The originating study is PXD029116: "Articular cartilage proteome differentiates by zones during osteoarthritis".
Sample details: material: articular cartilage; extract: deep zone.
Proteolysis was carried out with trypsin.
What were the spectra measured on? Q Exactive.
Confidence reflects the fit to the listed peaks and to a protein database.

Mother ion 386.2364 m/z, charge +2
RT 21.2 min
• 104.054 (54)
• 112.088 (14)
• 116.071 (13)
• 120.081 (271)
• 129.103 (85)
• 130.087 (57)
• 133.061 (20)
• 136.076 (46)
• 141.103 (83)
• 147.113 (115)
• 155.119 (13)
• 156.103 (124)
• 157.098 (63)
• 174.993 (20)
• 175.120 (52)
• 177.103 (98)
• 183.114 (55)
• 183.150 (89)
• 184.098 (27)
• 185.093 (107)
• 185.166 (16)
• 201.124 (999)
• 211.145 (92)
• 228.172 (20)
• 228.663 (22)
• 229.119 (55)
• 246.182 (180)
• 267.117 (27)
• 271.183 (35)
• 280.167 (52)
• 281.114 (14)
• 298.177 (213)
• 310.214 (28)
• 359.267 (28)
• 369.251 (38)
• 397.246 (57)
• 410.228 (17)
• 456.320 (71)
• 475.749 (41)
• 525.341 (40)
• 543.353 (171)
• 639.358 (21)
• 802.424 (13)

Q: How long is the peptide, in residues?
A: 7 amino acid residues.

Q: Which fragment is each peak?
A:
* 147.113 = y1
* 246.182 = y2
* 359.267 = y3
* 456.320 = y4
* 228.663 = y4 2+
* 543.353 = y5
* 229.119 = b2
* 129.103 = y1-H2O
* 130.087 = y1-NH3
* 228.172 = y2-H2O
* 525.341 = y5-H2O
* 201.124 = a2
* 157.098 = internal SP-CO
* 183.150 = internal PI-CO
* 185.093 = internal SP
* 211.145 = internal PI
* 280.167 = internal ISP-H2O
* 298.177 = internal ISP
* 310.214 = internal PIV
* 397.246 = internal SPIV

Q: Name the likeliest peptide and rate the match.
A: DISPIVK [very strong, 99%]

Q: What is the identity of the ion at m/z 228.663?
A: Peak at m/z 228.663, assigned y4 2+: the last 4 residues (PIVK), charge 2+.

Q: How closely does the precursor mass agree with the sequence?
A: A theoretical m/z of 386.2342 puts the error at +5.8 ppm.